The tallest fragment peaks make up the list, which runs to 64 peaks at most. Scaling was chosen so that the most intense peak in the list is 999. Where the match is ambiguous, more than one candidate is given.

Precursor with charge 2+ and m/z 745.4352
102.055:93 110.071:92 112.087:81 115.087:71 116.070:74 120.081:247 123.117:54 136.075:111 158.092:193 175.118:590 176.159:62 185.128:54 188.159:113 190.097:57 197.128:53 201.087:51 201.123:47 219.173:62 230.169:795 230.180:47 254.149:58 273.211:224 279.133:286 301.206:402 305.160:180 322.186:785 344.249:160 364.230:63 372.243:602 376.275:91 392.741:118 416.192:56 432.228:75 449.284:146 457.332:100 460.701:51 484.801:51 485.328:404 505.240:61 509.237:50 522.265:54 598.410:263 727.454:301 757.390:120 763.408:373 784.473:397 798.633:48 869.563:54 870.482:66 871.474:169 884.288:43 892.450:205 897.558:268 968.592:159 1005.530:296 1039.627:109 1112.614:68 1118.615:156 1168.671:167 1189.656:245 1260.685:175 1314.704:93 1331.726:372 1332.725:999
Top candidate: (tmt)-AAILEGLAAEFR
Probability: 0.99
Next best: none found
Error: +3.7 ppm; Bonds covered: 11 of 11; From protein: Uncharacterized protein (NEMVEDRAFT_v1g233305, A7SK16); Observed mass: 1488.856 Da; Order taken from the database: none
Peak identities:
mz,ion
102.055,Imm-E
112.087,Imm-R-NH3
120.081,Imm-F
158.092,y1-NH3
175.118,y1
185.128,int(AI)
201.087,int(AE)
230.169,whole tag
273.211,a1
301.206,b1
305.160,y2-NH3
322.186,y2
344.249,a2
372.243,b2
457.332,a3
485.328,b3
505.240,y4-NH3
522.265,y4
598.410,b4
727.454,b5
763.408,y7
784.473,b6
869.563,a7
892.450,y8
897.558,b7
968.592,b8
1005.530,y9
1039.627,b9
1118.615,y10
1168.671,b10
1189.656,y11

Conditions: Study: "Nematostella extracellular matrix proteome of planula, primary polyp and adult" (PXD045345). Organism: Nematostella vectensis. Conditions of this sample: material: decellularized mesoglea (extracellular matrix). The protease here was trypsin. The experiment used Q Exactive as its mass spectrometer.